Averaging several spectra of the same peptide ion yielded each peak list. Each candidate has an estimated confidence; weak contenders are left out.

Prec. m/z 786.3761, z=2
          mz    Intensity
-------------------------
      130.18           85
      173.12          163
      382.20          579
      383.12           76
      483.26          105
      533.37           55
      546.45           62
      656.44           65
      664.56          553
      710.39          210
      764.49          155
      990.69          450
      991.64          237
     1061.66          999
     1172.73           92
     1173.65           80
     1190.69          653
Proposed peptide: DEHEAQVQFALER
ID confidence: 90%
Modified residues: none
Molecular formula: C67H102N20O24
Monoisotopic mass: 1570.7376 Da
Residues whose order the peaks leave open: D1-E2, V7-R13
Explained peaks:
382.20  b3
383.12  b3 iso1
483.26  a4
664.56  y11++
710.39  b6
990.69  y8
991.64  y8 iso1
1061.66  y9
1172.73  y10-H2O
1190.69  y10

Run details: Origin (species): Zea mays. Ion dissociation was performed by HCD. Fragment masses are of low resolution, good to about 0.5 m/z.